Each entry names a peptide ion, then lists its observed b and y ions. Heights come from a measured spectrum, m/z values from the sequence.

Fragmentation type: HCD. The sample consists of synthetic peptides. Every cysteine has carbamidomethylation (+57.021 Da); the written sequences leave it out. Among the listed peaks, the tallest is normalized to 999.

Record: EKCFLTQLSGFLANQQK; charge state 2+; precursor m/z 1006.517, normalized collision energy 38
1105.60 → 93 "y10";
992.52 → 271 "y9";
905.48 → 163 "y8";
848.46 → 121 "y7";
701.39 → 236 "y6";
678.33 → 126 "b5";
588.31 → 643 "y5";
565.24 → 209 "b4";
517.27 → 583 "y4";
418.18 → 691 "b3";
403.23 → 201 "y3";
275.17 → 267 "y2";
258.14 → 999 "b2";
147.11 → 309 "y1"

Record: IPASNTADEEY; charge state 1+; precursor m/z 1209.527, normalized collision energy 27
1096.44 → 566 "y10";
1028.45 → 999 "b10";
999.39 → 47 "y9";
928.35 → 124 "y8";
899.41 → 629 "b9";
841.32 → 82 "y7";
770.37 → 789 "b8";
727.28 → 64 "y6";
655.34 → 336 "b7";
626.23 → 21 "y5";
584.30 → 300 "b6";
555.19 → 21 "y4";
483.26 → 207 "b5";
440.17 → 9 "y3";
369.21 → 39 "b4";
311.12 → 10 "y2";
282.18 → 30 "b3";
211.14 → 63 "b2"

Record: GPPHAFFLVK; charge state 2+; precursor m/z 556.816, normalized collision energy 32
966.52 → 116 "b9";
958.55 → 999 "y8";
867.45 → 274 "b8";
861.50 → 256 "y7";
754.37 → 122 "b7";
724.44 → 229 "y6";
653.40 → 122 "y5";
607.30 → 54 "b6";
528.31 → 191 "y9^2";
506.33 → 68 "y4";
483.76 → 5 "b9^2";
479.78 → 148 "y8^2";
460.23 → 75 "b5";
434.23 → 43 "b8^2";
431.25 → 96 "y7^2";
389.19 → 70 "b4";
377.69 → 17 "b7^2";
359.27 → 38 "y3";
252.13 → 61 "b3";
246.18 → 152 "y2";
155.08 → 511 "b2";
147.11 → 258 "y1"

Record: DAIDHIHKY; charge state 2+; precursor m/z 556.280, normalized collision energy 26
930.48 → 24 "b8";
925.49 → 77 "y7";
812.40 → 285 "y6";
802.38 → 275 "b7";
697.38 → 168 "y5";
665.33 → 164 "b6";
560.32 → 75 "y4";
552.24 → 129 "b5";
498.77 → 201 "y8^2";
465.74 → 999 "b8^2";
463.25 → 271 "y7^2";
447.24 → 165 "y3";
415.18 → 60 "b4";
406.71 → 65 "y6^2";
401.70 → 9 "b7^2";
349.19 → 49 "y5^2";
310.18 → 299 "y2";
300.16 → 72 "b3";
187.07 → 130 "b2";
182.08 → 27 "y1"

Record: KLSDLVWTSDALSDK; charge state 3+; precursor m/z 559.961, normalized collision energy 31
1349.66 → 25 "y12";
1022.48 → 467 "y9";
943.52 → 40 "b8";
842.48 → 227 "b7";
836.40 → 781 "y8";
775.39 → 24 "y14^2";
735.35 → 959 "y7";
708.87 → 27 "b13^2";
675.33 → 33 "y12^2";
665.36 → 27 "b12^2";
656.40 → 999 "b6";
648.32 → 396 "y6";
557.33 → 676 "b5";
533.29 → 483 "y5";
511.74 → 90 "y9^2";
462.26 → 228 "y4";
444.25 → 219 "b4";
421.74 → 37 "b7^2";
418.70 → 45 "y8^2";
349.17 → 412 "y3";
329.22 → 45 "b3";
328.70 → 22 "b6^2";
262.14 → 137 "y2";
242.19 → 47 "b2";
147.11 → 175 "y1"

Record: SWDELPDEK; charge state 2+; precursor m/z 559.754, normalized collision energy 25
1031.47 → 6 "y8";
972.39 → 2 "b8";
845.39 → 999 "y7";
843.35 → 2 "b7";
730.36 → 159 "y6";
728.33 → 2 "b6";
631.27 → 41 "b5";
601.32 → 139 "y5";
518.19 → 74 "b4";
516.24 → 51 "y8^2";
488.24 → 363 "y4";
423.20 → 1 "y7^2";
391.18 → 18 "y3";
389.15 → 111 "b3";
276.16 → 77 "y2";
274.12 → 533 "b2";
147.11 → 13 "y1"